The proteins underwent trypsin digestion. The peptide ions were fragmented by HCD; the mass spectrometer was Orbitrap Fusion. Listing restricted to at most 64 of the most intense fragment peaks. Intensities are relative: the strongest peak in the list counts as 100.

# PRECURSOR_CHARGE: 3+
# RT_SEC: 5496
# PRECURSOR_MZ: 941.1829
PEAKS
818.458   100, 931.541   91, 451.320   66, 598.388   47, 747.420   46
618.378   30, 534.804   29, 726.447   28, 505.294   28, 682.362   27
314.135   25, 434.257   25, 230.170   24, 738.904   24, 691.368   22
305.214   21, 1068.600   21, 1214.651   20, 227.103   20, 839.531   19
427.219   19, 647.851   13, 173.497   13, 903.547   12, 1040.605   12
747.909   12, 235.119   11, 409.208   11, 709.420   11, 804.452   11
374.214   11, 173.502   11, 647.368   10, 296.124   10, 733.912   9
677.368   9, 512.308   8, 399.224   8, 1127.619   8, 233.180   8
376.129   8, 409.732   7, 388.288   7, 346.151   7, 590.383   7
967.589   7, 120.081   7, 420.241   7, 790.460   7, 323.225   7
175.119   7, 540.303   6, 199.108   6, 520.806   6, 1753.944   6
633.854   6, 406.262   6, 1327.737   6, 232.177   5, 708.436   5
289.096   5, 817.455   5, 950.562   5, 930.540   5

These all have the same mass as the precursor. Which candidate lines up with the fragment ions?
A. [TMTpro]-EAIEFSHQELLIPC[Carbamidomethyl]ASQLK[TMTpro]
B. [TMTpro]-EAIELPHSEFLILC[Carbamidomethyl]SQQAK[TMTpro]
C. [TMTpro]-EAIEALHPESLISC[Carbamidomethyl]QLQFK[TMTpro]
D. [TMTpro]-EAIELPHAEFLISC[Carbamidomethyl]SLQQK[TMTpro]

Option C.

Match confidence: very high, 99%
Assigned peaks: 818.46 (b5) | 931.54 (b6) | 451.32 (y1) | 598.39 (y2) | 747.42 (b4) | 618.38 (b3) | 534.80 (b7^2+) | 726.45 (y3) | 505.29 (b2) | 682.36 (b10-H2O^2+) | 314.14 (internal PES) | 434.26 (b1) | 738.90 (b11-H2O^2+) | 691.37 (b10^2+) | 305.21 (whole tag) | 1068.60 (b7) | 1214.65 (y7) | 227.10 (internal PE) | 839.53 (y4) | 427.22 (internal PESL) | 647.85 (b9^2+) | 903.55 (a6) | 1040.61 (a7) | 747.91 (b11^2+) | 235.12 (internal HP) | 709.42 (y3-NH3) | 804.45 (b12^2+) | 296.12 (internal PES-H2O) | 1127.62 (y6) | 376.13 (internal SC[Carbamidomethyl]Q) | 590.38 (a3) | 967.59 (y5) | 120.08 (F immonium) | 790.46 (a5) | 540.30 (internal PESLI) | 199.11 (internal PE-CO) | 1753.94 (y12) | 406.26 (a1) | 1327.74 (y8) | 708.44 (y3-H2O) | 289.10 (internal C[Carbamidomethyl]Q) | 950.56 (y5-NH3)